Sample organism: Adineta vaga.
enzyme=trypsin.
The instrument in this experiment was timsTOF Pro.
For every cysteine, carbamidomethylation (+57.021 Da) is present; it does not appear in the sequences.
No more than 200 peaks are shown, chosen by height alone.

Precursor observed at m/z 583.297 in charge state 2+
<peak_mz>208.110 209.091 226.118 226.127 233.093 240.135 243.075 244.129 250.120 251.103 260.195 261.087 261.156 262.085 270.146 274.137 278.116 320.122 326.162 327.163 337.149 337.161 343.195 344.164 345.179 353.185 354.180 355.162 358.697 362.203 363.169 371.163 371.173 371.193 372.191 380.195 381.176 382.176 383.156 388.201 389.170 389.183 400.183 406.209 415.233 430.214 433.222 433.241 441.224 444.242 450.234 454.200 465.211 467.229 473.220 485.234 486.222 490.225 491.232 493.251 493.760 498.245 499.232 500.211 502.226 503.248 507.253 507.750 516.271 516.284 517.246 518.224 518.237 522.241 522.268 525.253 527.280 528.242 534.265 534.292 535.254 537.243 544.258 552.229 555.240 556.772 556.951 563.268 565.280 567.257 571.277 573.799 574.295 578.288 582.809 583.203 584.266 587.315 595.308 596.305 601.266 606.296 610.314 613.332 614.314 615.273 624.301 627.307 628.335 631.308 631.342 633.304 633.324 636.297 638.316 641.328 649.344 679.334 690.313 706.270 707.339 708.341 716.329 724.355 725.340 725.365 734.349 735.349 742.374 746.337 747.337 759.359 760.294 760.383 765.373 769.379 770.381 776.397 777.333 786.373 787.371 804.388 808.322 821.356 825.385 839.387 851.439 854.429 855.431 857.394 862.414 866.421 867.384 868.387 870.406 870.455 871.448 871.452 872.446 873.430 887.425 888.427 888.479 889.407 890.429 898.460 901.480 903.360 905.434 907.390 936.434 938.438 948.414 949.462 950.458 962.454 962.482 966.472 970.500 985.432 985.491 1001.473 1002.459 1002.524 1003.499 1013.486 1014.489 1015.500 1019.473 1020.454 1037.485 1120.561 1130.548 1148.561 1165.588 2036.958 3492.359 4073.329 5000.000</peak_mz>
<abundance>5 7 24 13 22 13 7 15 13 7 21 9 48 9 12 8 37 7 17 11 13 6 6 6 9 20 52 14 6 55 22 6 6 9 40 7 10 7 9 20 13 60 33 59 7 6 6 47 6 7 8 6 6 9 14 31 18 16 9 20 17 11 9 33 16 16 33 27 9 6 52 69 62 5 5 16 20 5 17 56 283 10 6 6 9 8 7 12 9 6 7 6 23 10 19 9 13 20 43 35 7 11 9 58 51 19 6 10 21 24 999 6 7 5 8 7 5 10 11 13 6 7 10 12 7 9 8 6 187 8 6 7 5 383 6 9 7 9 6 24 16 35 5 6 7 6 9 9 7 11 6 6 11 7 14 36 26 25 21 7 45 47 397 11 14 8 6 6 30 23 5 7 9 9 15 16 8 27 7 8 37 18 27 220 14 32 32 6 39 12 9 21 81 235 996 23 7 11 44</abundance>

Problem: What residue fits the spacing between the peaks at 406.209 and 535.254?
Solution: The spacing of 129.045 matches glutamate (E), whose residue mass is 129.043.

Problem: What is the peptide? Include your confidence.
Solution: YNKEPTATNK
Confidence: firm, 99%

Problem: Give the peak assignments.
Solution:
244.129 → y2-NH3
250.120 → a2
261.087 → b2-NH3
261.156 → y2
270.146 → int. PTA
278.116 → b2
345.179 → y3-NH3
354.180 → int. NKE-H2O
362.203 → y3
371.193 → int. PTAT
372.191 → int. NKE
388.201 → b3-H2O
389.183 → b3-NH3
406.209 → b3
415.233 → y4-H2O
433.241 → y4
485.234 → int. PTATN
493.251 → y9-NH3++
507.253 → a4
516.284 → y5-H2O
517.246 → b4-H2O
518.224 → b4-NH3
534.292 → y5
535.254 → b4
574.295 → prec-H2O++
613.332 → y6-H2O
614.314 → y6-NH3
615.273 → b5-NH3
631.342 → y6
716.329 → b6-NH3
742.374 → y7-H2O
760.383 → y7
776.397 → a7
786.373 → b7-H2O
787.371 → b7-H2O isotope
804.388 → b7
887.425 → b8-H2O
888.427 → b8-H2O isotope
888.479 → y8
905.434 → b8
985.491 → y9-NH3
1001.473 → b9-H2O
1002.459 → b9-NH3
1002.524 → y9
1019.473 → b9
1165.588 → prec

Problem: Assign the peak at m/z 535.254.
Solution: The peak at m/z 535.254 is the ion b4, which here means the first 4 residues (YNKE), charge 1+.

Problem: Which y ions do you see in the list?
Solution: y2, y3, y4, y5, y6, y7, y8 and y9.